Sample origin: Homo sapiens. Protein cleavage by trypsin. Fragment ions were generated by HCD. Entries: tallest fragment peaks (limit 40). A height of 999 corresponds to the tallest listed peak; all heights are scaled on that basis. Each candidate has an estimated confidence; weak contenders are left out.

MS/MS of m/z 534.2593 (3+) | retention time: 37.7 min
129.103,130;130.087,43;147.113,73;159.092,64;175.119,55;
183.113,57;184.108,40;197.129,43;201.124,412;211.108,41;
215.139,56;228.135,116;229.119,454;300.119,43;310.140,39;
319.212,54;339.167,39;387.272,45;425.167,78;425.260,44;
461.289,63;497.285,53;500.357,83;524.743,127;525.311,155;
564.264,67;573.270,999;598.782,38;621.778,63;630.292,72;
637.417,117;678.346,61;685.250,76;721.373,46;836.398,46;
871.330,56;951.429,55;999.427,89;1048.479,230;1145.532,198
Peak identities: y1-H2O+ at 129.103, y1-NH3+ at 130.087, y1+ at 147.113, immonium W at 159.092, a2+ at 201.124, b2-H2O+ at 211.108, int(IN) at 228.135, b2+ at 229.119, int(PPD) at 310.140, int(PPDD) at 425.167, y3+ at 461.289, y8++ at 524.743, y9-H2O++ at 564.264, y9++ at 573.270, y10-NH3++ at 621.778, y10++ at 630.292, int(PPDDME) at 685.250, y5+ at 721.373, y6+ at 836.398, y7+ at 951.429, y8+ at 1048.479, y9+ at 1145.532
Sequences that fit:
1) VEINPPDDMEWKK [99%]
PTMs: none
Molecular formula: C71H109N17O23S
Backbone bonds with an ion: 9 of 12
Organism: Homo sapiens
Neutral mass: 1599.756 Da
Residues the ladder does not order: V1-E2, M9-E10, W11-K12